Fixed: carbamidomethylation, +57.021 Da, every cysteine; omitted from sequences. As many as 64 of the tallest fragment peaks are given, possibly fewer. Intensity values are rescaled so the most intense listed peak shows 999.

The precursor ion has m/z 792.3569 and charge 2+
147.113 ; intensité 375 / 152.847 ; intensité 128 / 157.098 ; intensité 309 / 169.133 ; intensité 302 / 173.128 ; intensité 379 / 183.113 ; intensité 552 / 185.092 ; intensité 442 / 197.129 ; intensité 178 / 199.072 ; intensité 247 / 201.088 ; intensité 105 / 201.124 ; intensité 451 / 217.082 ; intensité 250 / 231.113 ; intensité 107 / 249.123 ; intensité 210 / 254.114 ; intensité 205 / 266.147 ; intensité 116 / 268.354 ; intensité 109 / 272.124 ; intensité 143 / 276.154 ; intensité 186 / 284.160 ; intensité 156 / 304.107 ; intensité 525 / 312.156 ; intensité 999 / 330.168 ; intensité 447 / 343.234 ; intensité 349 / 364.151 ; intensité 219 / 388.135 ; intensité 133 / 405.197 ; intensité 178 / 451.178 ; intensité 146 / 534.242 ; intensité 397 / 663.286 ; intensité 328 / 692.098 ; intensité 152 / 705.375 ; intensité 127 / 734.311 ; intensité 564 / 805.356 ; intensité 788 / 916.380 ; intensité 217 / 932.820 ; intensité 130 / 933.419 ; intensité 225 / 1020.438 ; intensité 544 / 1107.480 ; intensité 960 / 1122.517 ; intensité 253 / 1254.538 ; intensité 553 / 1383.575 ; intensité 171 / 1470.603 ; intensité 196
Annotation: 147.113 (y1 +K), 276.154 (y2 +E), 405.197 (y3 +E), 534.242 (y4 +E), 663.286 (y5 +E), 734.311 (y6 +A), 805.356 (y7 +A), 933.419 (y8 +Q), 1020.438 (y9 +S), 1107.480 (y10 +S), 1254.538 (y11 +F), 1383.575 (y12 +E), 1470.603 (y13 +S), 201.124 (b2 +LS), 330.168 (b3 +E), 916.380 (y8-NH3), 183.113 (b2-H2O), 312.156 (b3-H2O), 173.128 (a2), 199.072 (internal SE-H2O), 201.088 (internal AE), 217.082 (internal SE), 364.151 (internal SEF), 388.135 (internal EEE)
Top candidate: LSEFSSQAAEEEEK [secure, 99%]
PTMs: none
Elemental formula: C66H102N16O29
Error: -0.4 ppm
Explained intensity: 70%
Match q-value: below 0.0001
Observed mass: 1582.699 Da
Further peaks fit a co-eluting peptide: SPSPSSPAAVNHHSSSDISPVSNESTSSSPVK [z=4] - 185.092 (b2), 272.124 (b3), 343.234 (y3), 705.375 (y7), 1122.517 (y11)

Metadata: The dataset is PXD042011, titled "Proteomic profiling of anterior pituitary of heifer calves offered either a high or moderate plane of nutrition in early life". Sample: Bos taurus. Proteolysis was carried out with trypsin. Setup: Q Exactive HF, HCD.